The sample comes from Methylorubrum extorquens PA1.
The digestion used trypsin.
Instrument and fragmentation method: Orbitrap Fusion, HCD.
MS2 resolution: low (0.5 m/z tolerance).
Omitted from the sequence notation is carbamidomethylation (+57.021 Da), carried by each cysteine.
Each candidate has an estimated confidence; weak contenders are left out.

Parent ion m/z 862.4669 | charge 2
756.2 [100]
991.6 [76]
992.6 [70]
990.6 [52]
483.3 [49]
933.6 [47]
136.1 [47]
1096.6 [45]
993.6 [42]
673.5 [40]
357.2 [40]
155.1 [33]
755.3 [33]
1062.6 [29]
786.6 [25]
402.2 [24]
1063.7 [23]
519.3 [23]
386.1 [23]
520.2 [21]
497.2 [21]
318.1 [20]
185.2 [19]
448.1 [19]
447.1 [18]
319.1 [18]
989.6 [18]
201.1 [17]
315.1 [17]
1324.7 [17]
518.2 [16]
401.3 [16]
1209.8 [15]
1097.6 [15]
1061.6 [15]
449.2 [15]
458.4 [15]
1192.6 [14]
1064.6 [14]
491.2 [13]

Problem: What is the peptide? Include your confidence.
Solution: {"LGTQDLYFISQTPLK": "99%"}

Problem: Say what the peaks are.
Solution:
ion	m/z
imm(Y)	136.1
y3+	357.2
y4+	458.4
b5-H2O+	497.2
y6+	673.5
y7+	786.6
y8+	933.6
y9+	1096.6
y9+ isotope	1097.6
y10-NH3+	1192.6
y10+	1209.8
y11+	1324.7

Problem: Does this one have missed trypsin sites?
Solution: No.

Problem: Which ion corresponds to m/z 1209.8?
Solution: Peak at m/z 1209.8, assigned y10+: the last 10 residues (LYFISQTPLK), charge 1+.

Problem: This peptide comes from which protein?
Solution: Outer-membrane lipoprotein carrier protein LolA (KEC54_22675, A0AAX3WCF8), residues 197 to 211 (other genes whose proteins hold it: 1).